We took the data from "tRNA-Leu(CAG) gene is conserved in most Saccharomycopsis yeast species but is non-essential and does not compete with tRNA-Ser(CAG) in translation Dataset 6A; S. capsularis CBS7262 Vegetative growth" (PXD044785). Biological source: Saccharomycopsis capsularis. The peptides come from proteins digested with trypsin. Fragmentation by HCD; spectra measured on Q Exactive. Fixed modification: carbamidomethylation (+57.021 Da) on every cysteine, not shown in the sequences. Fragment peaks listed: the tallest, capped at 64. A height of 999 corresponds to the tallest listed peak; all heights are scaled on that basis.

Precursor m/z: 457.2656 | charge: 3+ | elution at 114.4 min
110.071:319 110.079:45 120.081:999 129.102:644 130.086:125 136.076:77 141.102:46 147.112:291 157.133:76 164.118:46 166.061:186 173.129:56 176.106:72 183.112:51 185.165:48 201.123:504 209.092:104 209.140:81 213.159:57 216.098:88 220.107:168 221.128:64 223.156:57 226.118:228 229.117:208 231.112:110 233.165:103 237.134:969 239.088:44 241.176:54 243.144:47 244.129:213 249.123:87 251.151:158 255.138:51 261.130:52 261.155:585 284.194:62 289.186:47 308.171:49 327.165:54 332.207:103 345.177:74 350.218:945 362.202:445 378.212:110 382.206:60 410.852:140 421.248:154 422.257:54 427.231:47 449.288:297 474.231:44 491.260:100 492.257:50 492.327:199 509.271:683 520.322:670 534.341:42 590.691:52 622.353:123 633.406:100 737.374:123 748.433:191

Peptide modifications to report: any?
No modifications to list.

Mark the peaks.
y1	147.112
y2	261.155
y3	362.202
y4	509.271
y4^2	255.138
y5	622.353
y6	737.374
b2	237.134
b3	350.218
b4	449.288
b5	520.322
b6	633.406
b7	748.433
y1-H2O	129.102
y1-NH3	130.086
y2-H2O	243.144
y2-NH3	244.129
y3-NH3	345.177
y4-H2O	491.260
b3-H2O	332.207
b8-H2O^2	422.257
a2	209.140
a5	492.327
LV-CO internal	185.165
ID-CO internal	201.123
LV internal	213.159
TN internal	216.098
FT-CO internal	221.128
HL-CO internal	223.156
ID internal	229.117
FT-H2O internal	231.112
FT internal	249.123
HL internal	251.151
LVA internal	284.194
immonium H	110.071
immonium F	120.081

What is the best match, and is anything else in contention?
VHLVAIDIFTNK
Estimated confidence: confident, 99%

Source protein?
Eukaryotic translation initiation factor 5A (DASC09_046330, A0AAV5QQV7, Saccharomycopsis crataegensis), residues 57 to 68.